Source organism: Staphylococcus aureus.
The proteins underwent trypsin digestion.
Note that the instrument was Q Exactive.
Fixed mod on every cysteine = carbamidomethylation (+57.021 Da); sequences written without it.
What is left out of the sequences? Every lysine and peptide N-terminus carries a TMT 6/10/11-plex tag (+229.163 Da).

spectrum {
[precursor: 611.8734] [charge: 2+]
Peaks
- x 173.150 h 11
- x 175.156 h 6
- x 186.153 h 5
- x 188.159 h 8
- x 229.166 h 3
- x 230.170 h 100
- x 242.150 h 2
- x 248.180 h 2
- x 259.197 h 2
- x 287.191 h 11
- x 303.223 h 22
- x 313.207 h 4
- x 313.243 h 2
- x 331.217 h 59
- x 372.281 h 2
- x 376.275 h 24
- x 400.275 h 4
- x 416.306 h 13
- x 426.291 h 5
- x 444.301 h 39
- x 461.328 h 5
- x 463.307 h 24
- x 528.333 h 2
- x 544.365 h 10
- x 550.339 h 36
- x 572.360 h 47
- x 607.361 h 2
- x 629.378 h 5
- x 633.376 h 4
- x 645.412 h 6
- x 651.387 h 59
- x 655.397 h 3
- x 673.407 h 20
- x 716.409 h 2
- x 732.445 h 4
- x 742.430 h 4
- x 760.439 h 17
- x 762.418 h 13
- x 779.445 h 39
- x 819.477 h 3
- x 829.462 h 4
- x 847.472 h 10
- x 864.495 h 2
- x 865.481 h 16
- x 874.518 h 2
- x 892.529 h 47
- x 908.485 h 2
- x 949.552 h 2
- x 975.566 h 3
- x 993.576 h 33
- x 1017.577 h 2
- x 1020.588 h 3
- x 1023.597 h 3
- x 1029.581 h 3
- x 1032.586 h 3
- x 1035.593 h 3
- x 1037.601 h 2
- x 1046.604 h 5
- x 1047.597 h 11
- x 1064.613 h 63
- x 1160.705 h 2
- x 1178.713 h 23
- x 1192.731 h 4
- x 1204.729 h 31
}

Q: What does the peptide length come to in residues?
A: The peptide has 7 residues.

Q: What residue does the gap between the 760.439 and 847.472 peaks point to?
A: Observed 87.033, residue mass 87.032, matched to serine (S).

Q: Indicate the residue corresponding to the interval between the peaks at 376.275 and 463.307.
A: The gap comes to 87.032. The residue that fits is serine (S), residue mass 87.032.

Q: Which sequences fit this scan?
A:
#1 TLQTSSK, high, 99%

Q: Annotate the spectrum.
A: cleaved tag 230.17 | b1 331.22 | y4 651.39 | y6 892.53 | b3 572.36 | b2 444.30 | y5 779.45 | y3 550.34 | y1 376.28 | y2 463.31 | a1 303.22 | b4 673.41 | b5 760.44 | a2 416.31 | y5-NH3 762.42 | b6 847.47 | a3 544.37 | a4 645.41 | b2-H2O 426.29 | b5-H2O 742.43 | a5 732.45 | y4-H2O 633.38 | b6-H2O 829.46 | a6 819.48 | b4-H2O 655.40 | int(LQ) 242.15 | y6-H2O 874.52

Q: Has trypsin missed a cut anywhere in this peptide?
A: There are none.

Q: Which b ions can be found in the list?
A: b1, b2, b3, b4, b5 and b6.

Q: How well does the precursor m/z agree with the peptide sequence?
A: We calculate m/z 611.8740, so the error is -1.0 ppm.

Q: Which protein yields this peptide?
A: Chorismate binding enzyme (BN1321_170047, A0A0U1MFT0), residues 223 to 229; it is shared, with other genes numbering 6.